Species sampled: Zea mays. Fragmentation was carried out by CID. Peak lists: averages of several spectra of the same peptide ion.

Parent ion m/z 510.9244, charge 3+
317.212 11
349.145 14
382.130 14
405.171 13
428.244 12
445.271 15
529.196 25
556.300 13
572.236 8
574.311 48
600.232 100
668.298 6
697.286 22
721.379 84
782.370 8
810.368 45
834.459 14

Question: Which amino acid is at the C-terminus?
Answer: Residue: lysine (K).

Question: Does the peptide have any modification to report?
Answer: Modifications to report: none.

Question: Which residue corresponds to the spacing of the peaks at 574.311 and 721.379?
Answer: Gap: 147.068 | Match: phenylalanine (F) | Residue mass: 147.068

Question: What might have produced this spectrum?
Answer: DEHFAPLFEQIGK (confident, 99%)

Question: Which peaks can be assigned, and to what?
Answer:
* 317.212 = y3
* 445.271 = y4
* 574.311 = y5
* 721.379 = y6
* 834.459 = y7
* 382.130 = b3
* 529.196 = b4
* 600.232 = b5
* 697.286 = b6
* 349.145 = b6^2
* 810.368 = b7
* 428.244 = y4-17
* 556.300 = y5-18
* 572.236 = a5
* 782.370 = a7
* 405.171 = int FEQ

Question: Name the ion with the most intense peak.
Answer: m/z 600.232: b5, the first 5 residues (DEHFA), charge 1+.

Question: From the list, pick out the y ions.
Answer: y3, y4, y5, y6 and y7.

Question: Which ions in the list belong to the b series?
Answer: b3, b4, b5, b6 and b7.

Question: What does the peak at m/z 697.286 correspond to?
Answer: Assignment for m/z 697.286: b6, i.e. the first 6 residues (DEHFAP), charge 1+.